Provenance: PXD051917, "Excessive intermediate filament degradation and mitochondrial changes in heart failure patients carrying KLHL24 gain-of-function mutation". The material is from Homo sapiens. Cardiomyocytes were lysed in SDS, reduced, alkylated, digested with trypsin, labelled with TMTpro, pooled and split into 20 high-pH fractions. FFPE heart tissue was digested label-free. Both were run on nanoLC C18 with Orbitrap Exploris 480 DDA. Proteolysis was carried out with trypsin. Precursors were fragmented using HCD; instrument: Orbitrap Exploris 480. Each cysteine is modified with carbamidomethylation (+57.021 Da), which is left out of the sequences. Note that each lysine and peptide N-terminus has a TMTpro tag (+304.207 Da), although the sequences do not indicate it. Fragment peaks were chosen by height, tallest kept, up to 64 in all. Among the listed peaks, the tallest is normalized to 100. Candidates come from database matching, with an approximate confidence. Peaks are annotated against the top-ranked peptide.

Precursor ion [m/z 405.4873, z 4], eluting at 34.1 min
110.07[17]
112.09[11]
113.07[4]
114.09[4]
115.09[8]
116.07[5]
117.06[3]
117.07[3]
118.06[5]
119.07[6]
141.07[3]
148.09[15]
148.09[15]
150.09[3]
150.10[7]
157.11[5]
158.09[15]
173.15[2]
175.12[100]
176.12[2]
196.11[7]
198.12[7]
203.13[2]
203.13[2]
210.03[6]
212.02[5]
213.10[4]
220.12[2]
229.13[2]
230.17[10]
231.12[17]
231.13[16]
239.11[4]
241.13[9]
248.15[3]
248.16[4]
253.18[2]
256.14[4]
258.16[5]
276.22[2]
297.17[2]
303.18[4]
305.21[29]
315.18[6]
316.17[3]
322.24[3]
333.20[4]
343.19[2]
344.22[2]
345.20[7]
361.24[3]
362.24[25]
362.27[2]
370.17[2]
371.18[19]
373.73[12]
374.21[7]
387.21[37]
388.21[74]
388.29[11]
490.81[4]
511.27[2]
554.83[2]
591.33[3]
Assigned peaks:
- y1, 175.12
- y3, 303.18
- y4, 374.21
- y5, 511.27
- y5++, 256.14
- b3++, 490.81
- b4++, 554.83
- y1-H2O, 157.11
- y1-NH3, 158.09
- y2-NH3, 229.13
- H immonium, 110.07
- R-NH3 immonium, 112.09
- cleaved tag, 305.21
Best hit: QKDQHAGAR
Probability correct: 99%
Elemental formula: C56[13C]14H117N19[15N]4O20; Calculated mass: 1617.9196 Da; Mass error: +0.3 ppm